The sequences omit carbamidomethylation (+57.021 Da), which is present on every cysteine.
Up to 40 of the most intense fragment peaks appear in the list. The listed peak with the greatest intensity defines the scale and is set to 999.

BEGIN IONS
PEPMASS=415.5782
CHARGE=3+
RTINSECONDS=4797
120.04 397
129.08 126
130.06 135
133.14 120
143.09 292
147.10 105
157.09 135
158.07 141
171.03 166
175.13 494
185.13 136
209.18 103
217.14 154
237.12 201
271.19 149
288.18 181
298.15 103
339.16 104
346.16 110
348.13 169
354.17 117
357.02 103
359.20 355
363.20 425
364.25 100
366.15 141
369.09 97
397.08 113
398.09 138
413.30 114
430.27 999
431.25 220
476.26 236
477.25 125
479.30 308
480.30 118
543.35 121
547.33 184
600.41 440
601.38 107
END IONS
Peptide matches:
* TDLTTLGIAAIR, near certain
PTMs: none
Monoisotopic mass: 1243.7136 Da
Bonds covered: 7 of 11
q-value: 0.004
Annotated peaks: 157.09 -> y1-H2O+ | 158.07 -> y1-NH3+ | 175.13 -> y1+ | 217.14 -> b2+ | 271.19 -> y2-NH3+ | 288.18 -> y2+ | 359.20 -> y3+ | 413.30 -> y4-NH3+ or b4-H2O+ | 430.27 -> y4+ | 479.30 -> b10++ | 543.35 -> y5+ | 600.41 -> y6+ | 601.38 -> y6+ isotope

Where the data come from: Species listed for the study: Rhizobium sp. Leaf68 and Sphingomonas sp. Leaf257. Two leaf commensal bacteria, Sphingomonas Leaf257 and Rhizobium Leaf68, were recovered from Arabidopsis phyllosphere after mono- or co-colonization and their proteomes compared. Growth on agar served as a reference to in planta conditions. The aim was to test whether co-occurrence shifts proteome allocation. Enzyme used for proteolysis: trypsin. The spectra come from Orbitrap Fusion, and fragmentation was by HCD. Fragment masses are of low resolution, good to about 0.5 m/z.